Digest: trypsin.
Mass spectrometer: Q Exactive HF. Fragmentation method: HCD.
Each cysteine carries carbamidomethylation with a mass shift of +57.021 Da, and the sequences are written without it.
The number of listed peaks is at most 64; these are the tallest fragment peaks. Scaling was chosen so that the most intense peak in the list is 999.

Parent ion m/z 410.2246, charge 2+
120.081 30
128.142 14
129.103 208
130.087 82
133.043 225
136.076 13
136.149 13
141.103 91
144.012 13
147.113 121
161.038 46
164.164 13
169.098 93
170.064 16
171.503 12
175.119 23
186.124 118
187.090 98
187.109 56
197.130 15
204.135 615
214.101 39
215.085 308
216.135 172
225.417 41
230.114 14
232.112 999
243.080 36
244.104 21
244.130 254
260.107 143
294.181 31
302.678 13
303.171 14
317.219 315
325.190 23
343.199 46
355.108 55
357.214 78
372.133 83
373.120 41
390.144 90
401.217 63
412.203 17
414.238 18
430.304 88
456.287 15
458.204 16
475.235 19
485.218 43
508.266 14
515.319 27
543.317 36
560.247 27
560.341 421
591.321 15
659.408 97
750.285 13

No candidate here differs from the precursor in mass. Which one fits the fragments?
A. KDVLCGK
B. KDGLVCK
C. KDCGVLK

(A)
Count of matched b and y ions: 5 for A, 3 for B and 3 for C.

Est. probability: 0.95
Assigned peaks: 204.14 y2; 244.13 b2; 133.04 imm(C(cam)); 129.10 y1-H2O; 216.14 a2; 147.11 y1; 186.12 y2-H2O; 130.09 y1-NH3; 401.22 precursor-H2O++; 187.11 y2-NH3; 343.20 b3; 325.19 b3-H2O; 456.29 b4